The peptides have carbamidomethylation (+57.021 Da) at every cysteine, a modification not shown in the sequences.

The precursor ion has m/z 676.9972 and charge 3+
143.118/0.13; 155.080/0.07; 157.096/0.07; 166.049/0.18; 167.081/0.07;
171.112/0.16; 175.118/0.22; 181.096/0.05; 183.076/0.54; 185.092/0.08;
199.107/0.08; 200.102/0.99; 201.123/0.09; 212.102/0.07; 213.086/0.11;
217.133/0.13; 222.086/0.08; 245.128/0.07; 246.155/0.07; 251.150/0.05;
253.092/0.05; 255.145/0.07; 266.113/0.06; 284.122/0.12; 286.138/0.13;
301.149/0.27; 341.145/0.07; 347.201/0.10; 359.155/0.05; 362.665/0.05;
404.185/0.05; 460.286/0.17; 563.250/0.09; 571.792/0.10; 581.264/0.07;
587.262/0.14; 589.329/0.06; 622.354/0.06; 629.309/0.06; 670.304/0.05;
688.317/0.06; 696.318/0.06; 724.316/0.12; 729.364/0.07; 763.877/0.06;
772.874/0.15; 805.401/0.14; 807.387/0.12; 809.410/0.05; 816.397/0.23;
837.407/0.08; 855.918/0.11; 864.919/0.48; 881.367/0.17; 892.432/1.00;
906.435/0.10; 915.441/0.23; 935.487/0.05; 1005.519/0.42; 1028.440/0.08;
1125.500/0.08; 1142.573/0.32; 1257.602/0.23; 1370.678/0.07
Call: AQTPSSSLDHLSESELTAR - very high, 99%
Mods: none | Elemental formula: C83H137N25O34 | Calculated mass: 2027.9760 Da | Error: -3.1 ppm | Matched intensity: 77% | Species: Nitrospira moscoviensis | Neutral mass: 2027.970 Da | Order not shown by the fragments: A1-Q2, E13-S14
Annotated peaks:
mz,ion
892.432,y8
200.102,b2
183.076,b2-NH3
864.919,y16++
1005.519,y9
1142.573,y10
301.149,b3
816.397,y15++
1257.602,y11
915.441,y17++
175.118,y1
460.286,y4
171.112,internal-TP-CO
772.874,y14++
587.262,internal-PSSSLD
805.401,y7
286.138,internal-TPS
284.122,b3-NH3
807.387,y15-H2O++
855.918,y16-H2O++
571.792,y10++
906.435,y17-H2O++
347.201,y3
201.123,internal-SL
185.092,internal-PS
199.107,internal-TP
729.364,y13++
157.096,internal-PS-CO
167.081,internal-PS-H2O
246.155,y2
1370.678,y12
589.329,y5
763.877,y14-H2O++
629.309,y11++
251.150,internal-HL
253.092,internal-DH
359.155,internal-PSSS
181.096,internal-TP-H2O

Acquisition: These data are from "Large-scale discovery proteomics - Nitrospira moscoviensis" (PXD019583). The sample originates from Nitrospira moscoviensis. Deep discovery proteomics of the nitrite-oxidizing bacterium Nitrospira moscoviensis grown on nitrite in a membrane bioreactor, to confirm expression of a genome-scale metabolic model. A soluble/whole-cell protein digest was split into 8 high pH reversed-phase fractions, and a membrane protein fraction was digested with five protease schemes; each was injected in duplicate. Sample details: run type: fraction series; strain: M-1; genome: NZ_CP011801.1; material: cells; medium: NOB mineral salts medium with nitrite; setting: membrane bioreactor, steady state; extract: soluble protein fraction, high pH reversed-phase fractionated; fraction: high pH fraction 3. Digested with trypsin. Data were collected on Q Exactive.